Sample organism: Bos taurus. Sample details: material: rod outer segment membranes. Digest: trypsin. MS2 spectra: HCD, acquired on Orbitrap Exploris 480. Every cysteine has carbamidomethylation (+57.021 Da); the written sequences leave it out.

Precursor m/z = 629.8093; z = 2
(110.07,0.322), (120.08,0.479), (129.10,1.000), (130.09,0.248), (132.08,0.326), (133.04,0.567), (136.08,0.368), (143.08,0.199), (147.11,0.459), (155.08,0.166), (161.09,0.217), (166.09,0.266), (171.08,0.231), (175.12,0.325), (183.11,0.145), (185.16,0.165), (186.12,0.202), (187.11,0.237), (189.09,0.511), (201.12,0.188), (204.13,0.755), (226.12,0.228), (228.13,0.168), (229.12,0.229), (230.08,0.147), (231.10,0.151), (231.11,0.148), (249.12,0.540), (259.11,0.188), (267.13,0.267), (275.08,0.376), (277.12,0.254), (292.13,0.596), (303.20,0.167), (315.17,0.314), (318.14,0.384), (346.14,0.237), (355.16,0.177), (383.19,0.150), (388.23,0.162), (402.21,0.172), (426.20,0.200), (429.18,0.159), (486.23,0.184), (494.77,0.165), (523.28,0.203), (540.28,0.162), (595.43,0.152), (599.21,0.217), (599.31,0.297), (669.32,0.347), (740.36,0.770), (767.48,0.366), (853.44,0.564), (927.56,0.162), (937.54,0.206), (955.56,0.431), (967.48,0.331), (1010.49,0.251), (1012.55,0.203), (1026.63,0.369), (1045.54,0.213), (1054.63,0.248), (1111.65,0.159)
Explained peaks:
740.36 → b7
292.13 → y2
133.04 → C(cam) immonium
853.44 → b8
669.32 → b6
967.48 → b9
315.17 → b3
540.28 → b5
183.11 → b2-NH3
Sequence: KADPQEAINCL
Posterior probability: 0.99
Calculated mass: 1257.6023 Da; Precursor error: +1.4 ppm; Bond coverage: 6 of 10; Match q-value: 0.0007; Precursor neutral mass: 1257.604 Da; Residues the ladder does not order: K1-D3, P4-Q5, C10-L11